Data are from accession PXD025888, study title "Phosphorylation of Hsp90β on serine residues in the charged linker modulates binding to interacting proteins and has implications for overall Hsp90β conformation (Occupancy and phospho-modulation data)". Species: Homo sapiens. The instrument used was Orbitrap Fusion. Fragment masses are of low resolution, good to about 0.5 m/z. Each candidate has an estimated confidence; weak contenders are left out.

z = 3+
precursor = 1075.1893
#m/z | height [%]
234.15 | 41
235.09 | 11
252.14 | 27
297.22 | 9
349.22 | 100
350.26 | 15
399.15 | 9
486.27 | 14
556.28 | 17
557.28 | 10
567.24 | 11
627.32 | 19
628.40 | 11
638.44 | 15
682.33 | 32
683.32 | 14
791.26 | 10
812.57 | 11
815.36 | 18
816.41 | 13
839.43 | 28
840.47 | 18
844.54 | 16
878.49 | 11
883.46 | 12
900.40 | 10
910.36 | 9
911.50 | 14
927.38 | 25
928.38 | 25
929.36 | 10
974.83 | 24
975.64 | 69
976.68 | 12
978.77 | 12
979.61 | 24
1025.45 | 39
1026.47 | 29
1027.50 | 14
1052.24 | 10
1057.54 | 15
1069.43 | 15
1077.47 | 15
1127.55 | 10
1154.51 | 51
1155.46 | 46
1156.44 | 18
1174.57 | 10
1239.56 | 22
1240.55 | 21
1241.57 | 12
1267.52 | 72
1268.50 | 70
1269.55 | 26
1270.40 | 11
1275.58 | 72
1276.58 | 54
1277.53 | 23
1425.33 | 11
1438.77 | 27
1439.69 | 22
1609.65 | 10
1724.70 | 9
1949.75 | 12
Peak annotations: y(2) 252.14; y(3) 349.22; y(4) 486.27; y(7) 878.49; y(11) 1275.58; y(11)(2+) 638.44; y(17)(2+) 978.77; b(4) 556.28; b(5) 627.32; b(7) 839.43; b(8) 910.36; b(9) 1025.45; b(10) 1154.51; b(11) 1267.52; b(17)(2+) 974.83; b(19)(2+) 1052.24; y(2)-H2O 234.15; b(2)-NH3 297.22; a(3) 399.15; a(11) 1239.56; precursor-H2O(3+) 1069.43; y(3) M+1 350.26; b(7) M+1 840.47; b(9) M+1 1026.47; b(10) M+1 1155.46; b(11) M+1 1268.50; y(11) M+1 1276.58
Putative IDs:
* FR(+10)LEAPDADELPK(+8)GEFDPGQDTYQHPPK(+8): 99%
Precursor mass error: -0.2 ppm
Share of listed intensity explained: 58%
Backbone bonds with an ion: 13 of 27
Protein: Aconitate hydratase, mitochondrial (ACO2, Q99798)
Residues: 522-549
Neutral mass: 3222.546 Da